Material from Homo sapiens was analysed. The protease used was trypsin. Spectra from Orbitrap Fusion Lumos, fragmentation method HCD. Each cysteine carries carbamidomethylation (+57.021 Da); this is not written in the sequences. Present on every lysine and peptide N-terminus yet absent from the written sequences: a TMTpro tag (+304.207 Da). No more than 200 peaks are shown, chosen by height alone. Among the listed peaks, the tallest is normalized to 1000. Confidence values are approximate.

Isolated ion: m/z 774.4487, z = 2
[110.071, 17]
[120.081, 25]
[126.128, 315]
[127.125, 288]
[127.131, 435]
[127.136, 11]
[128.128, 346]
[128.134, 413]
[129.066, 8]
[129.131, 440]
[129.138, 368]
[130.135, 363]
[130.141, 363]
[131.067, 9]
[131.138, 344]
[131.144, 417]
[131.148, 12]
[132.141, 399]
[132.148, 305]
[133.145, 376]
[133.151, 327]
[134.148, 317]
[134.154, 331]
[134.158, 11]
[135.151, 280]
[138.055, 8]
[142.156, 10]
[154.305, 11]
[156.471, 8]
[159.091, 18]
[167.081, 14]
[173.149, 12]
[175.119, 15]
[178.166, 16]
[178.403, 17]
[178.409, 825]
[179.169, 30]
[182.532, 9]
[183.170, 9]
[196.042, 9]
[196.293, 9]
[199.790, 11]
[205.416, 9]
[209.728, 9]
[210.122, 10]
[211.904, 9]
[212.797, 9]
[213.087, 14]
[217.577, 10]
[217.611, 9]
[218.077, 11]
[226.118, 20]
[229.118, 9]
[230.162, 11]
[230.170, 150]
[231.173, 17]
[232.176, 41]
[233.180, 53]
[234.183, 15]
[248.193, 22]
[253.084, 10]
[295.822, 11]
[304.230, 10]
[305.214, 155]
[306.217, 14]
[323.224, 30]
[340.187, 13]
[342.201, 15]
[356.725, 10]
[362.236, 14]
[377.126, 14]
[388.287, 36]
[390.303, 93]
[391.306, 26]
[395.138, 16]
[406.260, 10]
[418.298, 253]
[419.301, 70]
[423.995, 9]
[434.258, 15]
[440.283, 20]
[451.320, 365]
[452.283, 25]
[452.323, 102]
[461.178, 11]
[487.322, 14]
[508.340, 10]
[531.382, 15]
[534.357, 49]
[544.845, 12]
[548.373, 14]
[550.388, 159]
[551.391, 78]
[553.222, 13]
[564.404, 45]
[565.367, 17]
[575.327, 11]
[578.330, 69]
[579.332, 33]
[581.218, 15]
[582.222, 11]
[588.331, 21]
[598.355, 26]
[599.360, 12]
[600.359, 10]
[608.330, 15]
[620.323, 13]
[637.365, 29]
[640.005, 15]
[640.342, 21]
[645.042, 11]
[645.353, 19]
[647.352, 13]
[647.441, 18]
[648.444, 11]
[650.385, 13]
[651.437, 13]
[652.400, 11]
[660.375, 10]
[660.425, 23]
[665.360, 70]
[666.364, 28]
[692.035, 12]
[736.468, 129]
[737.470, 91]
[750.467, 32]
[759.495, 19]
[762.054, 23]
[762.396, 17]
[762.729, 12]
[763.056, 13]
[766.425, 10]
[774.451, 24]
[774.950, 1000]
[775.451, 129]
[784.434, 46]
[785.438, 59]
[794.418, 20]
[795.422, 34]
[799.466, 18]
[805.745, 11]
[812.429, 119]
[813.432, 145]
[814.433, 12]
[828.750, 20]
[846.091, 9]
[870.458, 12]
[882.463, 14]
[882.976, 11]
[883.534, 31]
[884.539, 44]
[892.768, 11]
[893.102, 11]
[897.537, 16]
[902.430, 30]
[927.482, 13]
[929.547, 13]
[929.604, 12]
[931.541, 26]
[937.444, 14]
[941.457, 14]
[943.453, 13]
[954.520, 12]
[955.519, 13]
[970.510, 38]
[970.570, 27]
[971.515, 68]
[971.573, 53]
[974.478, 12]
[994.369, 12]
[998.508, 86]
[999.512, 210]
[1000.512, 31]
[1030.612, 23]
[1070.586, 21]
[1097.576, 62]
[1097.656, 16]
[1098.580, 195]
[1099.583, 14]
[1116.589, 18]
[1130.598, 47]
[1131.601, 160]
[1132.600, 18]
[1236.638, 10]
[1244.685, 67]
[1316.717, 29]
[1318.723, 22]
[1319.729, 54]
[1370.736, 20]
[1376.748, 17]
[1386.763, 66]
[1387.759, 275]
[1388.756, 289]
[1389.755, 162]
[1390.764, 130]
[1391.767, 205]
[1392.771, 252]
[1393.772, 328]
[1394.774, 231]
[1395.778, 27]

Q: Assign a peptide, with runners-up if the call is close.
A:
1. ICSFWVK	confident

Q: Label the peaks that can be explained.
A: 451.320 [y1] | 550.388 [y2] | 736.468 [y3] | 883.534 [y4] | 970.570 [y5] | 1130.598 [y6] | 418.298 [b1] | 578.330 [b2] | 665.360 [b3] | 812.429 [b4] | 998.508 [b5] | 1097.576 [b6] | 647.352 [b3-H2O] | 794.418 [b4-H2O] | 390.303 [a1] | 637.365 [a3] | 784.434 [a4] | 970.510 [a5] | 774.451 [prec 2+] | 377.126 [CSF-H2O internal] | 395.138 [CSF internal] | 581.218 [CSFW internal] | 120.081 [Imm-F] | 159.091 [Imm-W] | 305.214 [tag ion] | 126.128 [reporter] | 127.125 [reporter] | 127.131 [reporter] | 127.136 [reporter] | 128.128 [reporter] | 128.134 [reporter] | 129.131 [reporter] | 129.138 [reporter] | 130.135 [reporter] | 130.141 [reporter] | 131.138 [reporter] | 131.144 [reporter] | 131.148 [reporter] | 132.141 [reporter] | 132.148 [reporter] | 133.145 [reporter] | 133.151 [reporter] | 134.148 [reporter] | 134.154 [reporter] | 134.158 [reporter] | 135.151 [reporter] | 306.217 [tag ion 13C] | 391.306 [a1 13C] | 419.301 [b1 13C] | 452.323 [y1 13C] | 551.391 [y2 13C] | 579.332 [b2 13C] | 582.222 [CSFW internal 13C] | 666.364 [b3 13C] | 737.470 [y3 13C]

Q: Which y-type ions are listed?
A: y1, y2, y3, y4, y5 and y6.

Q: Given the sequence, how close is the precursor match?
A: With a calculated m/z of 774.4486, the error comes to +0.1 ppm.

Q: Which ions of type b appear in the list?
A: b1, b2, b3, b4, b5 and b6.

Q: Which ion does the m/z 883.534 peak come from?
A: The peak at m/z 883.534 belongs to y4, i.e. the last 4 residues (FWVK), charge 1+.